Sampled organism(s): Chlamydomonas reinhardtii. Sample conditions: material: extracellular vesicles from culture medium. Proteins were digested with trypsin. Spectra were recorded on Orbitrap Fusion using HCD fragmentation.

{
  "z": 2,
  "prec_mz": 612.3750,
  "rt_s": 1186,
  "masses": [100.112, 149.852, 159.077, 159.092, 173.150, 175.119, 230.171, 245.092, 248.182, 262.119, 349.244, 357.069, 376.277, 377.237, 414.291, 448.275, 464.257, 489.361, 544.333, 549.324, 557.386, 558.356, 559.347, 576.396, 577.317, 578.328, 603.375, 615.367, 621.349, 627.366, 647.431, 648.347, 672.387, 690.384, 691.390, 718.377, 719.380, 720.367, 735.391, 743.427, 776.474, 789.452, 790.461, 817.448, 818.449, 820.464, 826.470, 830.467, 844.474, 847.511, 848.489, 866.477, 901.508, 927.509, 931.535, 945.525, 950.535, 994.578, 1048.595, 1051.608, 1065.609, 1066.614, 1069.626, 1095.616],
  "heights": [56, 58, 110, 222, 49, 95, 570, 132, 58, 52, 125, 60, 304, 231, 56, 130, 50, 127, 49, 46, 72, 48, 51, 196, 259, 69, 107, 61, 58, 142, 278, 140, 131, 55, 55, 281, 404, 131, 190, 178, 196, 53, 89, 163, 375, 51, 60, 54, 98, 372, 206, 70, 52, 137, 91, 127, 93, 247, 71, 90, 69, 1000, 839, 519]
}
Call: (tmt)-FAEASLK(tmt) (firm)
PTMs: a TMT 6/10/11-plex tag on the N-terminus and a TMT 6/10/11-plex tag on K7
Intensity explained: 30%
Backbone bonds with an ion: 6 of 6
Organism: Chlamydomonas reinhardtii
Order not fixed by the main ion series: none
Marked peaks:
| m/z | ion |
|---|---|
| 230.171 | tag ion |
| 349.244 | a1 |
| 376.277 | y1 |
| 377.237 | b1 |
| 448.275 | b2 |
| 489.361 | y2 |
| 549.324 | a3 |
| 576.396 | y3 |
| 577.317 | b3 |
| 603.375 | precursor-H2O(2+) |
| 647.431 | y4 |
| 735.391 | b5 |
| 776.474 | y5 |
| 830.467 | b6-H2O |
| 847.511 | y6 |